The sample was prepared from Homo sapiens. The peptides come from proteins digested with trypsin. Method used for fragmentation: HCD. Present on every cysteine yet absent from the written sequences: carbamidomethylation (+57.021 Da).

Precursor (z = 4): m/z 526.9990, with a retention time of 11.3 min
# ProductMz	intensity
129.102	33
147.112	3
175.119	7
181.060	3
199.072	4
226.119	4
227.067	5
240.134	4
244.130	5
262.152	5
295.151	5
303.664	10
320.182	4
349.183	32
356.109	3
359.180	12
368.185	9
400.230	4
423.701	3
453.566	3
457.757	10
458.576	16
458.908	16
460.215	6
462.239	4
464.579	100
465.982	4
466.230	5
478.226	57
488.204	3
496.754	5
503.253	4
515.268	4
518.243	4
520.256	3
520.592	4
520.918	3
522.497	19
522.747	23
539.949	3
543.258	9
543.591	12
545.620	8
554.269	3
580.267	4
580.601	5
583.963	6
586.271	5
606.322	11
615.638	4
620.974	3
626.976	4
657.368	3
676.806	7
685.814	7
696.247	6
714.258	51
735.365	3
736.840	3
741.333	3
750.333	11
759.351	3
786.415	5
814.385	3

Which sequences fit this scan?
[Gln->pyro-Glu]-QDEDKDKRDKEEKESSR (confident)

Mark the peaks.
y1 175.119, a2 199.072, b2 227.067, DK internal 244.130, y2 262.152, y5-NH3 2+ 295.151, y5 2+ 303.664, y3 349.183, b3 356.109, y6-H2O 2+ 359.180, y6 2+ 368.185, DKR internal 400.230, y7-H2O 2+ 423.701, y4-H2O 460.215, y11 3+ 464.579, y4 478.226, y8 2+ 496.754, prec-H2O 4+ 522.497, prec-NH3 4+ 522.747, b13 3+ 543.258, b13 3+ 13C 543.591, y13 3+ 545.620, y9 2+ 554.269, y14 3+ 583.963, b14 3+ 586.271, y5 606.322, y15 3+ 626.976, b11-H2O 2+ 676.806, b11 2+ 685.814, b6-H2O 696.247, b6 714.258, y6 735.365, b12-H2O 2+ 741.333, b12 2+ 750.333, b13 2+ 814.385

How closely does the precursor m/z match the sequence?
The calculated m/z comes out at 526.9990, for an error of 0.0 ppm.